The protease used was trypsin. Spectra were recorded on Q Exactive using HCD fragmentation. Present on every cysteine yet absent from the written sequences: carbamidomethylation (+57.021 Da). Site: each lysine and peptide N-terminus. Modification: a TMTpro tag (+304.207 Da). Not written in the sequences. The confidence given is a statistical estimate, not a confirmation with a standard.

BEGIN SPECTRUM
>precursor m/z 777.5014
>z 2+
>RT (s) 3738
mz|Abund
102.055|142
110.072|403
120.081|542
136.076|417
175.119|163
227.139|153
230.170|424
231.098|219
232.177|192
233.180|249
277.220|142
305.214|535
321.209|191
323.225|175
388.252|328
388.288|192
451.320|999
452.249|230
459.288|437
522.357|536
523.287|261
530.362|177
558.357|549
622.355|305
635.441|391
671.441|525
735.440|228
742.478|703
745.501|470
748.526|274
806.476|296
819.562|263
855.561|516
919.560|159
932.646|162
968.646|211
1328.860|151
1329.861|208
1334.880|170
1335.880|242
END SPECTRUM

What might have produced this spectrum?
M[+15.9949]AVLALLAK (99%)

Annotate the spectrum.
305.214  intact tag
451.320  y1
452.249  b1
459.288  b2-CH4SO
522.357  y2
523.287  b2
558.357  b3-CH4SO
622.355  b3
635.441  y3
671.441  b4-CH4SO
735.440  b4
742.478  b5-CH4SO
745.501  precursor-CH4SO(2+)
748.526  y4
806.476  b5
819.562  y5
855.561  b6-CH4SO
919.560  b6
932.646  y6
968.646  b7-CH4SO

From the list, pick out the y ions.
y1, y2, y3, y4, y5 and y6.

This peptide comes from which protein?
DNA-dependent protein kinase catalytic subunit (PRKDC, P78527), residues 1643 to 1651.